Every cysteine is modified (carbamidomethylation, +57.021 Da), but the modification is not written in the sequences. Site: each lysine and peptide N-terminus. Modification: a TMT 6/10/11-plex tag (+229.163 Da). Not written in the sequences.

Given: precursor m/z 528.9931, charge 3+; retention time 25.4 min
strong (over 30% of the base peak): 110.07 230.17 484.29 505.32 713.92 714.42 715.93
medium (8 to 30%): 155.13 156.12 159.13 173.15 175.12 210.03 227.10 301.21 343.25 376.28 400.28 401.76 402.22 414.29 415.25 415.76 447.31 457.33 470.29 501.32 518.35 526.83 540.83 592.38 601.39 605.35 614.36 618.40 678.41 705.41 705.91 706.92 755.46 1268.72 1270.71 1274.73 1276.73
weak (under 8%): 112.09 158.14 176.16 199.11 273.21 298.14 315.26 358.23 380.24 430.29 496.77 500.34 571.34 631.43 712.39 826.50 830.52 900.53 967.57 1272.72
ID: GDKAHIEK
Posterior probability: 99%
Chemical formula: C62[13C]12H124N15[15N]3O19; Mass error: -1.8 ppm; Bonds covered: 6 of 7; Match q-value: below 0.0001; Protein: 60 kDa heat shock protein, mitochondrial (Hspd1, P63038); Organism: Mus musculus; Measured neutral mass: 1583.957 Da; Order taken from the database: G1-D2
Peak assignments: {"110.07": "immonium H", "230.17": "whole tag", "376.28": "y1+", "380.24": "b3++", "402.22": "b2+", "415.76": "b4++", "484.29": "b5++", "505.32": "y2+", "540.83": "b6++", "592.38": "y6++", "605.35": "b7++", "618.40": "y3+", "755.46": "y4+", "826.50": "y5+", "830.52": "b4+", "967.57": "b5+"}

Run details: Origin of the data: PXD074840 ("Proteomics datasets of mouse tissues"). Taxonomy: Mus musculus. Experimental condition: strain: C57BL/6N; sex: male and female mixed in TMT set. Digestion enzyme: trypsin. MS/MS on Orbitrap Exploris 240, fragmentation by HCD.